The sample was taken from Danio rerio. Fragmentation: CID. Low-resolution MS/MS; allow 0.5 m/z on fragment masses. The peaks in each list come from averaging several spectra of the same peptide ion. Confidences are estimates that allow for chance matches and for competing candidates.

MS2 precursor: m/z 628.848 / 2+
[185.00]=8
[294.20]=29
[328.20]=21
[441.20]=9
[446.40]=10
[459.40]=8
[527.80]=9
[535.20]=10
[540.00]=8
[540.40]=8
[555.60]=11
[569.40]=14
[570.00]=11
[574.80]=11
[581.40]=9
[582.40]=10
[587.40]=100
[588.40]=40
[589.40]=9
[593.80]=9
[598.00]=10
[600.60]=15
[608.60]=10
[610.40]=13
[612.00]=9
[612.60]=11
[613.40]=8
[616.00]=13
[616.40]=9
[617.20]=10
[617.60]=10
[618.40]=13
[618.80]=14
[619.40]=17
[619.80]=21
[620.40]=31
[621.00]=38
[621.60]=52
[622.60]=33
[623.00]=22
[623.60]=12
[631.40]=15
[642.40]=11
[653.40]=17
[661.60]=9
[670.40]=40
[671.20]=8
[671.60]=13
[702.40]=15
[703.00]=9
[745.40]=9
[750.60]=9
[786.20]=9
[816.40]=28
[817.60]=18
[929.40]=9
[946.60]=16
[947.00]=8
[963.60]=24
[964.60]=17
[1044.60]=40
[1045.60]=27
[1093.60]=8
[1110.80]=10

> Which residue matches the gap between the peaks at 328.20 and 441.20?
Gap 113.00: leucine or isoleucine (L/I), residue mass 113.08.

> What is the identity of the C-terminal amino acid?
It is lysine (K).

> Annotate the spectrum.
294.20 is y2 | 587.40 is y5 | 702.40 is y6 | 816.40 is y7 | 929.40 is y8 | 1044.60 is y9 | 328.20 is b3 | 441.20 is b4 | 670.40 is b6 | 963.60 is b9 | 653.40 is b6-NH3 | 946.60 is b9-NH3 | 1093.60 is b10-NH3 | 642.40 is a6 | 619.80 is prec-H2O^2+ | 588.40 is y5 13C | 817.60 is y7 13C | 964.60 is b9 13C | 1045.60 is y9 13C

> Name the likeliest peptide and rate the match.
VIDLNDPPVFK
Probability correct: 0.99
Lower-ranked matches: n/a

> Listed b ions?
b3, b4, b6 and b9.

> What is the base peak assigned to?
At m/z 587.40 the ion is y5, which denotes the last 5 residues (PPVFK), charge 1+.